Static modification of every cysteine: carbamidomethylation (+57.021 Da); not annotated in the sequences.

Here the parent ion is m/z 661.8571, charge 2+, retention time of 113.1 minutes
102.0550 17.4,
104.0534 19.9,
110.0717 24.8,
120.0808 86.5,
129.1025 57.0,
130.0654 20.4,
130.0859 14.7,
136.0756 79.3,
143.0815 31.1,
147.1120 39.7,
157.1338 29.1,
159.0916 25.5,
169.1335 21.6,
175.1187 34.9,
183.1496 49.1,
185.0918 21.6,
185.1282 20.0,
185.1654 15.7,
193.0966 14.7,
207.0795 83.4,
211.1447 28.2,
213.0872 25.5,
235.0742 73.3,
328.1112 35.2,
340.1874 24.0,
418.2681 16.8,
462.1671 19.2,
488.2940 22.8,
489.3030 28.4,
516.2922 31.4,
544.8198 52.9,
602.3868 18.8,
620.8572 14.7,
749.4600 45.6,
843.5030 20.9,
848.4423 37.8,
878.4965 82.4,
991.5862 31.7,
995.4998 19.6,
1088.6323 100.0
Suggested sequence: M[Oxidation]SPLEFLATGLK (confidence 99%)
Elemental formula: C60H99N13O18S
Calculated mass: 1321.6952 Da
Error: +3.4 ppm
Intensity explained: 66%
Cleavages seen: 8 of 11
Source protein: Probable NAD alcohol dehydrogenase (BATR1942_01965, A0ABN3Z5W8)
Position in protein: 261-272
Taxon: Bacillus atrophaeus
Order taken from the database: M1-S2, T9-L11
Annotated peaks: y1 at 147.1120; y4 at 418.2681; y5 at 489.3030; y6 at 602.3868; y7 at 749.4600; y8 at 878.4965; y9 at 991.5862; y10 at 1088.6323; y10^2 at 544.8198; b2 at 235.0742; y1-H2O at 129.1025; y1-NH3 at 130.0859; a2 at 207.0795; internal LA-CO at 157.1338; internal PL-CO at 183.1496; internal SP at 185.0918; internal LA at 185.1282; internal PL at 211.1447; internal PLE at 340.1874; E immonium at 102.0550; M immonium at 104.0534; F immonium at 120.0808

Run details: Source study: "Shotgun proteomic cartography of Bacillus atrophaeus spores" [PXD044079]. Taxon: Bacillus atrophaeus ATCC 9372. Recorded for this sample: strain: ATCC 9372; material: spores; extract: SDS-PAGE single band, trypsin digest. Digestion: trypsin. Recorded on Q Exactive HF.